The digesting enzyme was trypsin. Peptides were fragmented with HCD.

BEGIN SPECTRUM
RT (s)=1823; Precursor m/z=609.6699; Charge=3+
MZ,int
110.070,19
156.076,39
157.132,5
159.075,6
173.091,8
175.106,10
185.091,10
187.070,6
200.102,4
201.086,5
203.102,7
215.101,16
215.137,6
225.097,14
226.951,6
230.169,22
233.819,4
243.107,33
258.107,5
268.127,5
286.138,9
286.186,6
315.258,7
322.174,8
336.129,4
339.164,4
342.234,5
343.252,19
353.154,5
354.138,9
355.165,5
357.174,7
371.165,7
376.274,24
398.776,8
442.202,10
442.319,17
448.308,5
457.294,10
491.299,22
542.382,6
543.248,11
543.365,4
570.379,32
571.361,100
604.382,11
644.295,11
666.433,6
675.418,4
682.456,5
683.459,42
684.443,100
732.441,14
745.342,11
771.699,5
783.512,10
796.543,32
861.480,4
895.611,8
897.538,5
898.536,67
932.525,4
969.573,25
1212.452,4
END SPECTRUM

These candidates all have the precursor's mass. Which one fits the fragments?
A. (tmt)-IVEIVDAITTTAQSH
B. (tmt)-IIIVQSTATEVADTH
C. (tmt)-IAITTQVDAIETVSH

A
Count the b and y ions that match: 14 for A, 3 for B and 3 for C.

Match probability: 0.99
Peak identities: y(1) 156.08 | y(2) 243.11 | y(3) 371.17 | y(4) 442.20 | y(5) 543.25 | y(6) 644.30 | y(7) 745.34 | b(1) 343.25 | b(2) 442.32 | b(3) 571.36 | b(4) 684.44 | b(5) 783.51 | b(6) 898.54 | b(7) 969.57 | y(2)-H2O 225.10 | y(3)-H2O 353.15 | y(3)-NH3 354.14 | b(4)-H2O 666.43 | a(1) 315.26 | a(3) 543.37 | internal-DA-CO 159.08 | internal-TA 173.09 | internal-TT-CO 175.11 | internal-TT-H2O 185.09 | internal-DA 187.07 | internal-AQ 200.10 | internal-TT 203.10 | internal-VD 215.10 | internal-IT 215.14 | internal-VDA 286.14 | immonium H 110.07 | tag ion 230.17